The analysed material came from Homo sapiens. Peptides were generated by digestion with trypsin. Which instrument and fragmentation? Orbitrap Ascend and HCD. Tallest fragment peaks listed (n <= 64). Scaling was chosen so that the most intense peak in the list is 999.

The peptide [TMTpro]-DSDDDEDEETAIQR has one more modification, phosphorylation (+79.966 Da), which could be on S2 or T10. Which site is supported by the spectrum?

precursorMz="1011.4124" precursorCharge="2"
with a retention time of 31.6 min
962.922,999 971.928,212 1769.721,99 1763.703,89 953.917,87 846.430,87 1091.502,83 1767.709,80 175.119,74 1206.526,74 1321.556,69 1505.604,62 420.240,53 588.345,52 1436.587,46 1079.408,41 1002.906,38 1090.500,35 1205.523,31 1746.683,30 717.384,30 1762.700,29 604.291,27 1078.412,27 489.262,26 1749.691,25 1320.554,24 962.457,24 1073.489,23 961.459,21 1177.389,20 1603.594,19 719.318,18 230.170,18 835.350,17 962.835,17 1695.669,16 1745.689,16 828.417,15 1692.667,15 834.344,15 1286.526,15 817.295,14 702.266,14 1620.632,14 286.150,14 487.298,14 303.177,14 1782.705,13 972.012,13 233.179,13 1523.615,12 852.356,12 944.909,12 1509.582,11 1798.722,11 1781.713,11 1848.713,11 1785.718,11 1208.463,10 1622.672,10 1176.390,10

The modified residue is S2: [TMTpro]-DS[Phospho]DDDEDEETAIQR. Agreement with y5 at 588.345, y7 at 846.430 and y9 at 1090.500 is found for S2 but not for T10.

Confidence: confident
Peak assignments:
y7: 846.43
y1: 175.12
b1: 420.24
y5: 588.35
prec-NH3++: 1002.91
y9: 1090.50
y10: 1205.52
y6: 717.38
b3-H3PO4: 604.29
b7-H3PO4: 1078.41
b2-H3PO4: 489.26
y11: 1320.55
y8 M+1: 962.46
y8: 961.46
b4-H3PO4: 719.32
y7-H2O: 828.42
b5-H3PO4: 834.34
b4: 817.30
b3: 702.27
y2-NH3: 286.15
y4: 487.30
y2: 303.18
b7: 1176.39